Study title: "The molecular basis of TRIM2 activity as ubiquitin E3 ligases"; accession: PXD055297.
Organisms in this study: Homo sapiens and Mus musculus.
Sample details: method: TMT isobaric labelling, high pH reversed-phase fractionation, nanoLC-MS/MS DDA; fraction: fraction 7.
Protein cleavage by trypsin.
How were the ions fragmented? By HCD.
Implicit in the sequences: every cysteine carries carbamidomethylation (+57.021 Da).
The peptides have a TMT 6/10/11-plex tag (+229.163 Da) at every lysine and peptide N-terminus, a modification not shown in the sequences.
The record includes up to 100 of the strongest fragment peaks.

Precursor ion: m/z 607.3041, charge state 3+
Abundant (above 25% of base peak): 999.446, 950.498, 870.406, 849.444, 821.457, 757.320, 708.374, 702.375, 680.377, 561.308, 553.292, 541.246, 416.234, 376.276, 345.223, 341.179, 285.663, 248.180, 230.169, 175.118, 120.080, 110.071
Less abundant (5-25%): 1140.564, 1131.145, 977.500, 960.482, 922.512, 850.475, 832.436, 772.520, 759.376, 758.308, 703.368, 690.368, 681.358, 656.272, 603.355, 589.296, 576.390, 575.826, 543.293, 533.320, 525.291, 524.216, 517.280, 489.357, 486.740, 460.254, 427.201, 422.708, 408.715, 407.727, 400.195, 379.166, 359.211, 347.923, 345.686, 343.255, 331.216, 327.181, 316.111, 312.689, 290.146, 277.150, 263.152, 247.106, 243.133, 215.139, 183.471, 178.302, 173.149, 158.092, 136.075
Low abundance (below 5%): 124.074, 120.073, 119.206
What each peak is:
708.37  b4
230.17  tag ion
175.12  y1
757.32  y6
561.31  b3
110.07  H immonium
950.50  b6
821.46  b5
120.08  F immonium
541.25  y4
870.41  y7
680.38  a4
999.45  y8
656.27  y5
543.29  b3-H2O
460.25  b2
290.15  y2
359.21  b1
379.17  y6^2+
690.37  b4-H2O
427.20  y3
243.13  LE internal
524.22  y4-NH3
215.14  IT internal
158.09  y1-NH3
331.22  a1
Possible identities: {"ETTFLEITDNHDR": 0.99}
Modified residues: only the fixed ones
Elemental formula: C75[13C]4H123N20[15N]O28
Error: -2.5 ppm
Matched intensity: 51%
Bonds covered: 12 of 12
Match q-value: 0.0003
Precursor neutral mass: 1818.890 Da
Order not shown by the fragments: none